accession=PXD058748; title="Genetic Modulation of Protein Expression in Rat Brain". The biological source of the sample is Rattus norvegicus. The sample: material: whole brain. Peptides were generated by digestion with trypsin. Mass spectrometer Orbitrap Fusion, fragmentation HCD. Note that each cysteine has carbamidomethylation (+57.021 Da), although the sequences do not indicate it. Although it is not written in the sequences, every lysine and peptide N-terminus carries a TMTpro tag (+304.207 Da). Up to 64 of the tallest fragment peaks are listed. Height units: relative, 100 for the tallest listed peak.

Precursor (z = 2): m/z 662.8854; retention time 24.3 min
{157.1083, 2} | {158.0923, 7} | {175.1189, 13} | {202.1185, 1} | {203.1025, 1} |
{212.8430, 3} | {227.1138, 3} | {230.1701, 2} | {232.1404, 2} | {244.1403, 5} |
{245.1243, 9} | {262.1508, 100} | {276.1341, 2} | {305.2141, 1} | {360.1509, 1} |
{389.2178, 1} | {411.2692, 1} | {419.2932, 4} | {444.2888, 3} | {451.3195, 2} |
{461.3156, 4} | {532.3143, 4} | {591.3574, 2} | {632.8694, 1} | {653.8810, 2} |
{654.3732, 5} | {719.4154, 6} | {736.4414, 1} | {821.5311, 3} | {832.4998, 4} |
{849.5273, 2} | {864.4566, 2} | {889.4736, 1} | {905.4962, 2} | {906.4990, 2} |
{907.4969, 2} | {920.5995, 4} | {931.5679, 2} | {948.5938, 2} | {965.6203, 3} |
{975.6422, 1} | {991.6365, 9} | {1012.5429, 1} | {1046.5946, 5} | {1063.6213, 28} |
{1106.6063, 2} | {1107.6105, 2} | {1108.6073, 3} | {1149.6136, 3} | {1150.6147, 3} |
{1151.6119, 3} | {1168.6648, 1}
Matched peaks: 175.1189 -> y1 +R, 262.1508 -> y2 +S, 864.4566 -> y7, 461.3156 -> b1 +R, 736.4414 -> b3 +FQ, 849.5273 -> b4 +L, 948.5938 -> b5 +V, 1063.6213 -> b6 +D, 532.3143 -> b6^2, 157.1083 -> y1-18, 158.0923 -> y1-17, 244.1403 -> y2-18, 245.1243 -> y2-17, 360.1509 -> y3-17, 591.3574 -> b2-17, 719.4154 -> b3-17, 832.4998 -> b4-17, 931.5679 -> b5-17, 1046.5946 -> b6-17, 821.5311 -> a4, 920.5995 -> a5, 653.8810 -> precursor-18^2, 654.3732 -> precursor-17^2, 276.1341 -> internal FQ, 389.2178 -> internal FQL, 305.2141 -> whole tag
Leading candidate: RFQLVDSR
Probability: 99%
Mods: only the fixed ones; Precursor mass error: -1.6 ppm; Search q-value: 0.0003; From protein: Thiosulfate sulfurtransferase (Tst, P24329); Organism: Rattus norvegicus